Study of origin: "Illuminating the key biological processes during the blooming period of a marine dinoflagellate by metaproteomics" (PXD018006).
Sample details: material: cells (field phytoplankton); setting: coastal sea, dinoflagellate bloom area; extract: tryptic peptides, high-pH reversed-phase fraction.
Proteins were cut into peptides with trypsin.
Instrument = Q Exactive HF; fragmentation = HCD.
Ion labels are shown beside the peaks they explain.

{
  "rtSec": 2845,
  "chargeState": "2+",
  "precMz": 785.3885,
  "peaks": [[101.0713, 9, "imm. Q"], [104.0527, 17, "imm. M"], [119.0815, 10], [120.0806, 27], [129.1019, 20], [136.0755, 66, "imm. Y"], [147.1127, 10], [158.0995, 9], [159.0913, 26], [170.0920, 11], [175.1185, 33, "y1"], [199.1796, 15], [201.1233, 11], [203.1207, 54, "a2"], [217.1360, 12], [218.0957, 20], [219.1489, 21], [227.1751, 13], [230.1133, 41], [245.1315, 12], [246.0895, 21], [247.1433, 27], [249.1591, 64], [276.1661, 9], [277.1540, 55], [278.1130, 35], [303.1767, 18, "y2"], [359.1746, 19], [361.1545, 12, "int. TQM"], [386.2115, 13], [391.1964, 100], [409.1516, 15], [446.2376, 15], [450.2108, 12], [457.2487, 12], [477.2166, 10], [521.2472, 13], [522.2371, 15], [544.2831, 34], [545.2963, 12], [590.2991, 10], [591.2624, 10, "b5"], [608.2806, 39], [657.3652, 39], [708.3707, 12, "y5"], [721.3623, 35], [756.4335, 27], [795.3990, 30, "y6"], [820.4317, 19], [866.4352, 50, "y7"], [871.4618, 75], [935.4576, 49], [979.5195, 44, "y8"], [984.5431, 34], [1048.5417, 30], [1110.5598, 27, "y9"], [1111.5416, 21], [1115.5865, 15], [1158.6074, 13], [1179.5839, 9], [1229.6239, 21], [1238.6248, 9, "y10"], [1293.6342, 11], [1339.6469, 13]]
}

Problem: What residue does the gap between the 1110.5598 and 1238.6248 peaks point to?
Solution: Between the peaks lies a gap of 128.0650, matching glutamine (Q), for which the residue mass is 128.0586.

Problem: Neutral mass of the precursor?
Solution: 1568.762 Da, obtained as 2 × (m/z − 1.00728).

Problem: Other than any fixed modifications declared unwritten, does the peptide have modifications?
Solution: The answer is no.

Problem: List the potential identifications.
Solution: MVTQMLASYLEQR
Probability: 0.99
Lower-ranked matches: none

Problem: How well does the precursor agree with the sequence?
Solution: The m/z should be 785.3918 in theory, so the error is -4.2 ppm.